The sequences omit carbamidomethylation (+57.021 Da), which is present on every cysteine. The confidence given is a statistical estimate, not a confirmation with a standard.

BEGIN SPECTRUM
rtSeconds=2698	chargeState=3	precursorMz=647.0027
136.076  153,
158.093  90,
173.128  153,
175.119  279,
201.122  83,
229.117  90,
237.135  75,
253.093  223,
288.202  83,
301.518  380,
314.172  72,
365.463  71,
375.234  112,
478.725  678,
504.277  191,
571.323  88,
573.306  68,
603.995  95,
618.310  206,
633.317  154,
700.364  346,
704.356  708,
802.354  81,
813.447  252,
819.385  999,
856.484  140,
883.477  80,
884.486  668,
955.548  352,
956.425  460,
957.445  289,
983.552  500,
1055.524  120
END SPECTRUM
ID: ERLTAELAVHDAEESLR - 99%
Molecular formula: C81H135N25O30; Precursor error: +2.9 ppm; Explained intensity: 73%; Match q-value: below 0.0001; Observed mass: 1937.986 Da
Fragment assignments: 158.093 = y1-NH3, 173.128 = int(SL-CO), 175.119 = y1, 201.122 = int(SL), 237.135 = int(VH), 253.093 = int(HD), 288.202 = y2, 314.172 = int(AEL), 375.234 = y3, 478.725 = y8++, 504.277 = y4, 571.323 = b5, 633.317 = y5, 700.364 = b6, 704.356 = y6, 802.354 = y7-NH3, 813.447 = b7, 819.385 = y7, 856.484 = a8, 884.486 = b8, 983.552 = b9, 1055.524 = y9

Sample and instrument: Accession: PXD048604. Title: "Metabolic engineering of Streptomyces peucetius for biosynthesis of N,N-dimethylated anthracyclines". The sample comes from Streptomyces peucetius subsp. caesius. enzyme=trypsin. Acquisition details: instrument Q Exactive HF, fragmentation HCD.